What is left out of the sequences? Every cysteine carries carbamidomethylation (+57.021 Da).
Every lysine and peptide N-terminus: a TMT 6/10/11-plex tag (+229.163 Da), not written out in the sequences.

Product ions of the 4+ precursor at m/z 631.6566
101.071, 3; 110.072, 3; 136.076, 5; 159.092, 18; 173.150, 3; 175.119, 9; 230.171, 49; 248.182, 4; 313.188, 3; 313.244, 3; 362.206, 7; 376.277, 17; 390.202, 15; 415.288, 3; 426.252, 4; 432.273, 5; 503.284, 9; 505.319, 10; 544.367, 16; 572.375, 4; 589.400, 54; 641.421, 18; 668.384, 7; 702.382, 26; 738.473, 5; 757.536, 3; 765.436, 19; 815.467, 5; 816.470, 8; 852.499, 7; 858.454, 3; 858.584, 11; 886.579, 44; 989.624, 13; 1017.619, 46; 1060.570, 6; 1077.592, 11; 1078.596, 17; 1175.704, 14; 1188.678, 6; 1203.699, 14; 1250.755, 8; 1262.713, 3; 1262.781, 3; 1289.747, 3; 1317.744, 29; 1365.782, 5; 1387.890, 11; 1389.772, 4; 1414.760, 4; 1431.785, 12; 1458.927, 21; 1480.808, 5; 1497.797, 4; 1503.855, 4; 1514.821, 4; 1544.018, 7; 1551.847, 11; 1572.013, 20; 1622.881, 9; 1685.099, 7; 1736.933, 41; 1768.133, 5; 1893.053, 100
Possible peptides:
- GSKGKLEAIITPPPAK: 0.90
PTMs: only the fixed ones
Molecular formula: C105[13C]16H207N23[15N]4O29
Precursor mass error: +0.1 ppm
Share of listed intensity explained: 21%
Bonds covered: 8 of 15
Taxon: Homo sapiens
Neutral mass: 2522.597 Da
Fragment ions: y1 376.28; y3 544.37; y4 641.42; y5 738.47; b7 1387.89; b8 1458.93; b9 1572.01; b10 1685.10; b11-H2O 1768.13; a9 1544.02; whole tag 230.17

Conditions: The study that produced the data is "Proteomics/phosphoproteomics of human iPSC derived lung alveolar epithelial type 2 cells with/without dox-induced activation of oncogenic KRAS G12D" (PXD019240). Derived from Homo sapiens. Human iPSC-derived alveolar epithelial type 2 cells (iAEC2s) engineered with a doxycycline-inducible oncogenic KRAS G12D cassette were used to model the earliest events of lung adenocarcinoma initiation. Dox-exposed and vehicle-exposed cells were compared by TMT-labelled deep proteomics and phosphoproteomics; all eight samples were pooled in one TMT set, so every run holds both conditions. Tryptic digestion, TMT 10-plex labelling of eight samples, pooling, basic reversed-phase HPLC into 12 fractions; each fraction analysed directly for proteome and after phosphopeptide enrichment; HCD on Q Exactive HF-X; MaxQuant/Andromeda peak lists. Sample conditions: strain: iPSC line with NKX2-1 GFP and SFTPC tdTomato reporters; material: iPSC-derived alveolar epithelial type 2 cells; genotype: doxycycline-inducible KRAS G12D in AAVS1; extract: whole proteome; tmt mix: doxycycline vs vehicle. The protease used was trypsin. The mass spectrometer used for acquisition was Q Exactive HF-X. Fragments with a clear isotope pattern were recalculated as singly charged ions.